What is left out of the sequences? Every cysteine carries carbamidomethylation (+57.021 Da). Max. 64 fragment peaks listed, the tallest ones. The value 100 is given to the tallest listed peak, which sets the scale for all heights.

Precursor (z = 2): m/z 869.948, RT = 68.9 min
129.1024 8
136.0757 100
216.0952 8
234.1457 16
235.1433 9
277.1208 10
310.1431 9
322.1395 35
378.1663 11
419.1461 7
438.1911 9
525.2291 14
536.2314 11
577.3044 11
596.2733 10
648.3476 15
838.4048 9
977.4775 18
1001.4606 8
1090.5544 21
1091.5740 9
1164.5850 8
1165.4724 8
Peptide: TGYVDILNSQATLESK [0.90]
Mods: none
Elemental formula: C75H123N19O28
Calculated monoisotopic mass: 1737.8785 Da
Explained intensity: 67%
Backbone bonds with an ion: 7 of 15
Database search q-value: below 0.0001
Neutral mass: 1737.881 Da
Stretches of unproven order: T1-Y3, V4-D5, N8-Q10, T12-E14, S15-K16
Ion assignments: {"y1-H2O": 129.1024, "Y immonium": 136.0757, "internal SQ": 216.0952, "y2": 234.1457, "b3": 322.1395, "b5": 536.2314, "y5": 577.3044, "y6": 648.3476, "y9": 977.4775, "y10": 1090.5544}

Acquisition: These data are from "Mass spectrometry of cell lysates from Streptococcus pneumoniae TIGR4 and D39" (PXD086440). Organisms in this study: Streptococcus pneumoniae TIGR4 and Streptococcus pneumoniae D39. Recorded for this sample: strain: TIGR4; genotype: wild type; material: cell lysate; extract: size-exclusion fractions 4-5, >10 kDa, SDS-PAGE band. Enzyme: trypsin. These spectra were measured on Q Exactive HF.